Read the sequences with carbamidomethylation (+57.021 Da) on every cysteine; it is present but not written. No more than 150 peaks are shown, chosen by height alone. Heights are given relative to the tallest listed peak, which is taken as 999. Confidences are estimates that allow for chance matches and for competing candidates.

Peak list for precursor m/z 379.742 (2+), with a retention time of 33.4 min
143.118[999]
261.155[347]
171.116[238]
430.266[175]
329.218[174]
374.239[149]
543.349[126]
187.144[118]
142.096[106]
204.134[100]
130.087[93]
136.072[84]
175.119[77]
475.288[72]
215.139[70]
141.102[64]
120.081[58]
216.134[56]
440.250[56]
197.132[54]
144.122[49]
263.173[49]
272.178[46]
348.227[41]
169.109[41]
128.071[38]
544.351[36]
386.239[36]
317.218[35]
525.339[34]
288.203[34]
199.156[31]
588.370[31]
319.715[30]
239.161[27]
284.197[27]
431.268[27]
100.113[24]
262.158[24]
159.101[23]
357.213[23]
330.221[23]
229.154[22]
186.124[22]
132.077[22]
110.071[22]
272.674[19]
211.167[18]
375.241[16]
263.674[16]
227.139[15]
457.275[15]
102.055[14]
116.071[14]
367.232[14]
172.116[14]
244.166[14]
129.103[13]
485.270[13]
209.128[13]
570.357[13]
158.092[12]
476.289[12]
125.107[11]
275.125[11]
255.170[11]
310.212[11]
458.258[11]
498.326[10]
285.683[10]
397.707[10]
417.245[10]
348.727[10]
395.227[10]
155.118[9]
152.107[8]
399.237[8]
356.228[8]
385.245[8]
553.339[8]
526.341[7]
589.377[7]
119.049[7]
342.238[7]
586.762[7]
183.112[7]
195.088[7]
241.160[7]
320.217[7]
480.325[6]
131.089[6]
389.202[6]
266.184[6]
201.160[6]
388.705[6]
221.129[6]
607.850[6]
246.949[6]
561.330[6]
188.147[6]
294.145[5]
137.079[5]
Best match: LGLTLNK (fairly high, 95%)
Calculated mass: 757.4698 Da
Share of listed intensity explained: 47%
Backbone bonds with an ion: 4 of 6
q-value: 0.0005
Observed mass: 757.469 Da
Order not fixed by the main ion series: L1-G2, N6-K7
Peak assignments:
129.103 y(1)-H2O
130.087 y(1)-NH3
131.089 y(1)-NH3 M+1
143.118 a(2)
144.122 a(2) M+1
187.144 internal LT-CO
188.147 internal LT-CO M+1
215.139 internal LT
261.155 y(2)
262.158 y(2) M+1
266.184 b(3)-H2O
284.197 b(3)
285.683 y(5)-H2O^2
356.228 y(3)-H2O
357.213 y(3)-NH3
367.232 b(4)-H2O
374.239 y(3)
375.241 y(3) M+1
385.245 b(4)
457.275 y(4)-H2O
458.258 y(4)-NH3
475.288 y(4)
476.289 y(4) M+1
498.326 b(5)
570.357 y(5)-H2O
588.370 y(5)
589.377 y(5) M+1

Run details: Species sampled: Homo sapiens. The study maps the protein interaction partners of the poorly characterised human protein C3orf33. U2OS cells stably expressing C3orf33 with an N-terminal or C-terminal 3xFlag tag were used for anti-Flag affinity purification followed by mass spectrometry. The peptides result from digestion with trypsin. Instrument of acquisition: Q Exactive.